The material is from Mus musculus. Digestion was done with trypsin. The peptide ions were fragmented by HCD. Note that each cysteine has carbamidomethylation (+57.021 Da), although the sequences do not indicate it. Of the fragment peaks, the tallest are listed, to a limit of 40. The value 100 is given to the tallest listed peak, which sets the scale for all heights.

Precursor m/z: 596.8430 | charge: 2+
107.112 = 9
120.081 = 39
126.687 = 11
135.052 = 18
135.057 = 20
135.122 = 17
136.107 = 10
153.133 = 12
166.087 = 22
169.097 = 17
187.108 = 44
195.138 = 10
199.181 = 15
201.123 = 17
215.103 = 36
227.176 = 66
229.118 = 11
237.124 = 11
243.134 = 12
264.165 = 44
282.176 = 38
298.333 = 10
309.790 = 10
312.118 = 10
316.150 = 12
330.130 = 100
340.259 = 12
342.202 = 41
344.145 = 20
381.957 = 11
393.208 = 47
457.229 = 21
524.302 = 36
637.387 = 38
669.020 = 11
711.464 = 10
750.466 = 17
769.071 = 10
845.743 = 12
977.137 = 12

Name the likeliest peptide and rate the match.
- VDDLLIIEEK[Label:13C(6)] [0.99]

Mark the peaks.
mz,ion
135.122,y1-H2O
136.107,y1-NH3
153.133,y1
187.108,a2
199.181,LL-CO internal
201.123,DL-CO internal
215.103,b2
227.176,LL internal
229.118,DL internal
243.134,IE internal
264.165,y2-H2O
282.176,y2
312.118,b3-H2O
330.130,b3
340.259,LLI internal
342.202,DLL internal
344.145,DDL internal
393.208,y3-H2O
457.229,DDLL internal
524.302,y4
637.387,y5
750.466,y6

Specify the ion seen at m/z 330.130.
m/z 330.130: b3, the first 3 residues (VDD), charge 1+.